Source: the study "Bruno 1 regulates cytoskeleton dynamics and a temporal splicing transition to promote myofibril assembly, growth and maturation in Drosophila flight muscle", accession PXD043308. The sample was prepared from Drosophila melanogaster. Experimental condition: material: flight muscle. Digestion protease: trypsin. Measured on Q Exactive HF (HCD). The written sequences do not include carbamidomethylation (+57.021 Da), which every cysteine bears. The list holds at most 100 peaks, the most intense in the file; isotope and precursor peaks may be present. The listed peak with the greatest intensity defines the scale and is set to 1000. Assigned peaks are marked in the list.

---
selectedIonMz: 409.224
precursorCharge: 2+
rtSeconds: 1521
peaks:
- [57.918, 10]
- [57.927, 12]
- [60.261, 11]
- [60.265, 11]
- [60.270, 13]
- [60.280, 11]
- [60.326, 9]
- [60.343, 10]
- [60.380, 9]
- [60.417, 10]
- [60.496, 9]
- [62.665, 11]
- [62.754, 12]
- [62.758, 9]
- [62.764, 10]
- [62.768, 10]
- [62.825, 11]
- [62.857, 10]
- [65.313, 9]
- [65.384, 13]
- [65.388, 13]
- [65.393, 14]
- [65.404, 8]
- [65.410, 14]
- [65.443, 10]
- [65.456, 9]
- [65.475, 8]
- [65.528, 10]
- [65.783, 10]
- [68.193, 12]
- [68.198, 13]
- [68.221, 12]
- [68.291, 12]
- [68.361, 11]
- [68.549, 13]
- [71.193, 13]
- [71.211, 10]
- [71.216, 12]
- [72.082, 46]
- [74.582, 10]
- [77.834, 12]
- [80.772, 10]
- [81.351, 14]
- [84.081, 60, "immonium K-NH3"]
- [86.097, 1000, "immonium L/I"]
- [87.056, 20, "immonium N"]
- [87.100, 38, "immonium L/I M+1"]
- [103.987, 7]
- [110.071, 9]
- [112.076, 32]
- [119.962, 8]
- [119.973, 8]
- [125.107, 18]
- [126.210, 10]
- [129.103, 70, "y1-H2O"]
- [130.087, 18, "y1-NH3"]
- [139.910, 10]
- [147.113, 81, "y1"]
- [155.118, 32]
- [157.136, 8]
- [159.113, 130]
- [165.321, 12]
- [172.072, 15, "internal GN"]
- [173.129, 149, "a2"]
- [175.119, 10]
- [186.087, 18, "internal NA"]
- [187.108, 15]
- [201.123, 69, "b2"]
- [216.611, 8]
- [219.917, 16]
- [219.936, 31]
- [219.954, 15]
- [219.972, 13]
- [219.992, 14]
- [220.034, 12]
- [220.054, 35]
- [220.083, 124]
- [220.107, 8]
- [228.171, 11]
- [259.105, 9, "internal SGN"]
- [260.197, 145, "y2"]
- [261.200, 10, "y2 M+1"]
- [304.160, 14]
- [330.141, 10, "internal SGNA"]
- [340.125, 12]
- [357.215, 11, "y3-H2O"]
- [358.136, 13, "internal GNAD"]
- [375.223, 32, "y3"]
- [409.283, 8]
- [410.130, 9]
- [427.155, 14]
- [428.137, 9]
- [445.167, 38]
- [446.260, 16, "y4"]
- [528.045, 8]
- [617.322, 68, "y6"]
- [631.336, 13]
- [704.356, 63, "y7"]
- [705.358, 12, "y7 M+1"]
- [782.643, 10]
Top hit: LSGNADLK, 0.99
Elemental formula: C34H60N10O13; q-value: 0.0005